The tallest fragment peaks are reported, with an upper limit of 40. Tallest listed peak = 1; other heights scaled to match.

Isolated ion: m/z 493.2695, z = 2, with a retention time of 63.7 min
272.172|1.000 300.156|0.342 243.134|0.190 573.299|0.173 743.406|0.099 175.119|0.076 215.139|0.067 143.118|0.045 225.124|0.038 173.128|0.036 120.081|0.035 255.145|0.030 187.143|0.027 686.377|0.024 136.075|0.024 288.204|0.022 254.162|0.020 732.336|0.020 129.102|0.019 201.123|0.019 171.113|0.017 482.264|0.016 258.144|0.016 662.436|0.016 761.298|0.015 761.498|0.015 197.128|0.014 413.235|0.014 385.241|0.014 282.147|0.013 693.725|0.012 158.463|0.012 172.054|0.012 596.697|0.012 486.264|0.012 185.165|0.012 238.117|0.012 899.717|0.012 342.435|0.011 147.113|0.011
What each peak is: 175.119 (y1), 272.172 (y2), 486.264 (y4), 573.299 (y5), 686.377 (y6), 743.406 (y7), 243.134 (b2), 300.156 (b3), 413.235 (b4), 254.162 (y2-H2O), 255.145 (y2-NH3), 225.124 (b2-H2O), 282.147 (b3-H2O), 482.264 (b5-H2O), 215.139 (a2), 143.118 (internal IG-CO), 171.113 (internal IG), 173.128 (internal IS-CO), 201.123 (internal IS), 258.144 (internal GIS)
Peptide call: (+27.99)-TIGISVDPR [0.85]; alternatively another sequence or form [0.15]
Modified residues: formylation on the N-terminus; Elemental formula: C42H72N12O15; Mass error: +0.4 ppm; Intensity explained: 87%; Residues the ladder does not order: T1-I2, V6-D7

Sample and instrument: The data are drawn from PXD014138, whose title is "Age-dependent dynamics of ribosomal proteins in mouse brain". Organism: Mus musculus. Experimental condition: strain: CD-1 IGS. Proteolysis: trypsin. Acquisition instrument: Orbitrap Fusion.